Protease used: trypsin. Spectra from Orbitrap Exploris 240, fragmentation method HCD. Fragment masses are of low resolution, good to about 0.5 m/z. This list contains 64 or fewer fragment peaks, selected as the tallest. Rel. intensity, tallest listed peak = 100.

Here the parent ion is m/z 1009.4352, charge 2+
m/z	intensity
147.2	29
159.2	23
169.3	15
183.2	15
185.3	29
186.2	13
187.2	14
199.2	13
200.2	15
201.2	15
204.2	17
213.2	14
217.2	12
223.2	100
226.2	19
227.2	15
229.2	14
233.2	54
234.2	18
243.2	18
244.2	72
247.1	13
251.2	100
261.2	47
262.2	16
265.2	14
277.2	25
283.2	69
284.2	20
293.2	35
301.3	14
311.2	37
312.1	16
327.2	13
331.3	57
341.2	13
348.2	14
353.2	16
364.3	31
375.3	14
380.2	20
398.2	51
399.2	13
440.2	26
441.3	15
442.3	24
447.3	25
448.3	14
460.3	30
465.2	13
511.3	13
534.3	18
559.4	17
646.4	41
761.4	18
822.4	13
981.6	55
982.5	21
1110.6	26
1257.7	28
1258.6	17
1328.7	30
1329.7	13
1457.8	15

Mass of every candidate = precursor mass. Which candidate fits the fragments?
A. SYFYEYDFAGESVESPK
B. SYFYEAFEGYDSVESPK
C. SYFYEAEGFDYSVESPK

B (SYFYEAFEGYDSVESPK).

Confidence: confident, 99%
Ions assigned: 147.2 = y1; 244.2 = y2; 331.3 = y3; 460.3 = y4; 559.4 = y5; 646.4 = y6; 981.6 = y9; 1110.6 = y10; 1257.7 = y11; 1328.7 = y12; 1457.8 = y13; 251.2 = b2; 398.2 = b3; 226.2 = y2-H2O; 442.3 = y4-H2O; 233.2 = b2-H2O; 380.2 = b3-H2O; 223.2 = a2; 761.4 = b6 or y7; 399.2 = b3 iso1; 982.5 = y9 iso1; 1258.6 = y11 iso1; 1329.7 = y12 iso1